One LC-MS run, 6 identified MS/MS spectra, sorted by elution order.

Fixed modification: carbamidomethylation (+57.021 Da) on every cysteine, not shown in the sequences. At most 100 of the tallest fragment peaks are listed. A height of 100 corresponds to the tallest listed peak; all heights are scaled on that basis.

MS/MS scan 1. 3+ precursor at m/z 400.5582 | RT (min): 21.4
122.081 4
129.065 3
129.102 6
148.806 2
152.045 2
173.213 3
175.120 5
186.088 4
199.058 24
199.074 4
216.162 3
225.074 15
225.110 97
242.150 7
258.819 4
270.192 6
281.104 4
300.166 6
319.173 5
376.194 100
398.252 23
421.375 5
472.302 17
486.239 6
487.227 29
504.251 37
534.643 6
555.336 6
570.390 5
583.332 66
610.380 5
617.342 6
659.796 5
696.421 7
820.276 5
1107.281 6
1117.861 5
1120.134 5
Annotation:
- 175.120: y_1
- 319.173: y_3
- 376.194: y_4
- 504.251: y_5
- 617.342: y_6
- 270.192: b_2
- 398.252: b_3
- 583.332: b_5
- 696.421: b_6
- 486.239: y_5-H2O
- 487.227: y_5-NH3
- 300.166: y_6-H2O(2+)
- 555.336: a_5
- 186.088: internal-QG
- 242.150: internal-LQ
Plausible peptides: {"RLQGQLQGGSR": "firm, 99%"}

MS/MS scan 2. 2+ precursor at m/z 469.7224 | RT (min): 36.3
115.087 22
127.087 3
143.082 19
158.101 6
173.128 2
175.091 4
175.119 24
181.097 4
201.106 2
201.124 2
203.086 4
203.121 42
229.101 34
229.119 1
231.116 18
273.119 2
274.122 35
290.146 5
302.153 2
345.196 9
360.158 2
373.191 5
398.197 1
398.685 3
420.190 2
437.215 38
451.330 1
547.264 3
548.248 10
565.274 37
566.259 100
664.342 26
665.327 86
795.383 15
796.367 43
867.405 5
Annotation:
- 175.119: y_1
- 290.146: y_2
- 437.215: y_3
- 566.259: y_4
- 665.327: y_5
- 796.367: y_6
- 398.685: y_6(2+)
- 867.405: y_7
- 143.082: b_2
- 274.122: b_3
- 373.191: b_4
- 273.119: y_2-NH3
- 420.190: y_3-NH3
- 548.248: y_4-H2O
- 115.087: a_2
- 345.196: a_4
- 175.091: internal-AM-CO
- 201.124: internal-VQ(+0.98)-CO
- 203.086: internal-AM
- 203.121: internal-MV-CO
- 229.119: internal-VQ(+0.98)
- 231.116: internal-MV
- 302.153: internal-AMV
- 360.158: internal-MVQ(+0.98)
Plausible peptides: {"AAMVQ(+0.98)FDR": "firm, 99%"}

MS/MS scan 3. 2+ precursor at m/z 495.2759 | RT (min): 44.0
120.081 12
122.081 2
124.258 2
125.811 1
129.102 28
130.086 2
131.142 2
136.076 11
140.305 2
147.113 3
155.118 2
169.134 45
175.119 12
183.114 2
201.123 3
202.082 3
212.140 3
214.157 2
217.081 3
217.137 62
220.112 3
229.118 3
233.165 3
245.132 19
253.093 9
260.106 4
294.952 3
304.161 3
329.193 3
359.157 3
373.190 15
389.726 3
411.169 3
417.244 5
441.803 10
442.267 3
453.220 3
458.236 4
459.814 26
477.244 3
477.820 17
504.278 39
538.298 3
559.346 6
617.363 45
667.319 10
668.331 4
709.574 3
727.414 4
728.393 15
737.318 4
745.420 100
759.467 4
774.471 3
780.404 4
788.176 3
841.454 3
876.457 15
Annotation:
- 175.119: y_1
- 304.161: y_2
- 417.244: y_3
- 504.278: y_4
- 617.363: y_5
- 745.420: y_6
- 876.457: y_7
- 245.132: b_2
- 373.190: b_3
- 727.414: y_6-H2O
- 728.393: y_6-NH3
- 217.137: a_2
- 183.114: internal-LS-H2O
- 201.123: internal-LS
- 260.106: internal-MQ
- 442.267: internal-QLSL
Plausible peptides: {"IMQLSLER": "firm, 99%"}

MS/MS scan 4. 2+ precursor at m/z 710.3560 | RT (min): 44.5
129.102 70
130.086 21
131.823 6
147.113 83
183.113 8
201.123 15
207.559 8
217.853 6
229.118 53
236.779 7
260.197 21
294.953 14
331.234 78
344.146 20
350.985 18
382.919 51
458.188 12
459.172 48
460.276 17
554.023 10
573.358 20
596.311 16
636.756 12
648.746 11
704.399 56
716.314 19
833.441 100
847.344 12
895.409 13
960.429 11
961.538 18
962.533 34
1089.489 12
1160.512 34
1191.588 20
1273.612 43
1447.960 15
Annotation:
- 147.113: y_1
- 260.197: y_2
- 331.234: y_3
- 460.276: y_4
- 573.358: y_5
- 704.399: y_6
- 833.441: y_7
- 961.538: y_8
- 1191.588: y_10
- 596.311: y_10(2+)
- 229.118: b_2
- 344.146: b_3
- 459.172: b_4
- 716.314: b_6
- 847.344: b_7
- 960.429: b_8
- 1089.489: b_9
- 1160.512: b_10
- 1273.612: b_11
- 129.102: y_1-H2O
- 130.086: y_1-NH3
- 201.123: a_2
Plausible peptides: {"LDN(+0.98)DKEMLEALK": "firm, 99%"}

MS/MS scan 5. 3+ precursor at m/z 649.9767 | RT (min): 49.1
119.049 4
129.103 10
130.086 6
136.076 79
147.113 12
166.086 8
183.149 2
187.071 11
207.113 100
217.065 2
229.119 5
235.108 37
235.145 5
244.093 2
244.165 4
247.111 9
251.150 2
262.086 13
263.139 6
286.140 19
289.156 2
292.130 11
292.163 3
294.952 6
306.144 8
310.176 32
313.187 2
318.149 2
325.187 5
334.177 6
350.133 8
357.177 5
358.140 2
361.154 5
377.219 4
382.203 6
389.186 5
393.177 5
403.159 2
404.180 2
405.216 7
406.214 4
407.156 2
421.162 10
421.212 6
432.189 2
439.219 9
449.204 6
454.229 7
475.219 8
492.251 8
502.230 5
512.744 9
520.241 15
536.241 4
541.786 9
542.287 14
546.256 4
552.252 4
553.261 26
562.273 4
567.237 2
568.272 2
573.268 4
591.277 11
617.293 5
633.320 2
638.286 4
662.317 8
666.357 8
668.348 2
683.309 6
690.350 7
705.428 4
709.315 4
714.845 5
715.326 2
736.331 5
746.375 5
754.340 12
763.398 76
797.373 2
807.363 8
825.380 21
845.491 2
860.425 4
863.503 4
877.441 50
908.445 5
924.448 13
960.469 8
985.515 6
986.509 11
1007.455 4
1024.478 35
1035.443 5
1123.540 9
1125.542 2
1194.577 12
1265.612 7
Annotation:
- 147.113: y_1
- 310.176: y_2
- 439.219: y_3
- 553.261: y_4
- 763.398: y_6
- 382.203: y_6(2+)
- 877.441: y_7
- 1024.478: y_8
- 512.744: y_8(2+)
- 1123.540: y_9
- 562.273: y_9(2+)
- 1194.577: y_10
- 1265.612: y_11
- 714.845: y_12(2+)
- 235.108: b_2
- 292.130: b_3
- 520.241: b_5
- 683.309: b_6
- 754.340: b_7
- 825.380: b_8
- 924.448: b_9
- 129.103: y_1-H2O
- 130.086: y_1-NH3
- 421.212: y_3-H2O
- 536.241: y_4-NH3
- 746.375: y_6-NH3
- 1007.455: y_8-NH3
- 403.159: b_4-H2O
- 502.230: b_5-H2O
- 736.331: b_7-H2O
- 807.363: b_8-H2O
- 207.113: a_2
- 187.071: internal-GE
- 229.119: internal-EV
- 235.145: internal-VY-CO
- 244.093: internal-NE
- 247.111: internal-VM(+15.99)
- 262.086: internal-M(+15.99)N
- 263.139: internal-VY
- 286.140: internal-GEV
- 306.144: internal-YAA
- 318.149: internal-AVM(+15.99)
- 325.187: internal-NPI
- 334.177: internal-VYA
- 350.133: internal-YGE
- 357.177: internal-INE
- 361.154: internal-VM(+15.99)N
- 389.186: internal-AAVM(+15.99)
- 405.216: internal-VYAA
- 407.156: internal-NEY
- 432.189: internal-AVM(+15.99)N
- 449.204: internal-YGEV
- 454.229: internal-PINE
- 617.293: internal-PINEY
- 136.076: Imm-Y
Plausible peptides: {"AYGEVYAAVM(+15.99)NPINEYK": "firm, 99%"}

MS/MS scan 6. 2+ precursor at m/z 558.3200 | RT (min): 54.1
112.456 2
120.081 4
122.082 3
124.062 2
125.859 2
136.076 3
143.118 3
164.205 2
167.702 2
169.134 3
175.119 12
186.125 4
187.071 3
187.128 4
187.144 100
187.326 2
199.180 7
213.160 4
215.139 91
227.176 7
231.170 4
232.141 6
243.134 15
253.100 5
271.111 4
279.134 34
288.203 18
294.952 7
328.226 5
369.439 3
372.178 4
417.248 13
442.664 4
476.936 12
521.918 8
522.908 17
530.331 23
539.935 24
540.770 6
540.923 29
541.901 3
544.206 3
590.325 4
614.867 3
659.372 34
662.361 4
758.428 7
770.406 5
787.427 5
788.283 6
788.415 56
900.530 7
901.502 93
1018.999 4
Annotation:
- 175.119: y_1
- 288.203: y_2
- 417.248: y_3
- 530.331: y_4
- 659.372: y_5
- 788.415: y_6
- 901.502: y_7
- 215.139: b_2
- 328.226: b_3
- 770.406: y_6-H2O
- 187.144: a_2
- 199.180: internal-LI-CO
- 227.176: internal-LI
- 243.134: internal-IE
- 372.178: internal-IEQ(+0.98)
Plausible peptides: {"TLIEQ(+0.98)IELR": "firm, 99%"}

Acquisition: Sample: Homo sapiens. Enzymatic digestion was performed using trypsin. Fragmentation type: HCD.